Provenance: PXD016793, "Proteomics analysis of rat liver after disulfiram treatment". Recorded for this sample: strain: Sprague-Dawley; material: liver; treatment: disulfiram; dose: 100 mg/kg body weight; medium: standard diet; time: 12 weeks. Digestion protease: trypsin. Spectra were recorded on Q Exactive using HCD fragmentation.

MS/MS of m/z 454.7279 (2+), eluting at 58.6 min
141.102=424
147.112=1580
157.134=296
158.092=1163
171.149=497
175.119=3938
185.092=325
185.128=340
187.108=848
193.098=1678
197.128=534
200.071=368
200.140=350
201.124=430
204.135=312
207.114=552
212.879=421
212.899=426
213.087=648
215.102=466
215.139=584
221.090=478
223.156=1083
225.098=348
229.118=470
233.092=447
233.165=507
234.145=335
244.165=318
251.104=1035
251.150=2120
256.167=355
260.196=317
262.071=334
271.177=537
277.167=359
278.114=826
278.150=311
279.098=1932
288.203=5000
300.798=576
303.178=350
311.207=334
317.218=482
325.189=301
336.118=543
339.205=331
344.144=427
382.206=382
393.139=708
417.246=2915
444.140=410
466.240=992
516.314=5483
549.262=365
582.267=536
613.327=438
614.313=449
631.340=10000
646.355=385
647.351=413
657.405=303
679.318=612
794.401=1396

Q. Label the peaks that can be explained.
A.
158.09 y1-17
175.12 y1
187.11 internal DV-28
193.10 internal GY-28
201.12 internal VE-28
215.10 internal DV
221.09 internal GY
229.12 internal VE
251.10 internal YD-28
271.18 y2-17
278.11 b3
279.10 internal YD
288.20 y2
336.12 internal GYD
344.14 internal DVE
393.14 b4
417.25 y3
516.31 y4
613.33 y5-18
614.31 y5-17
631.34 y5
794.40 y6

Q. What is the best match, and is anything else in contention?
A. GGYDVEIR 99%

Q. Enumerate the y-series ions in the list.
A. y1, y2, y3, y4, y5 and y6.

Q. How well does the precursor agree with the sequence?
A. The calculated value is m/z 454.7272, and the resulting error is +1.4 ppm.

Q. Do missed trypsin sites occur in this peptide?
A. No site was missed.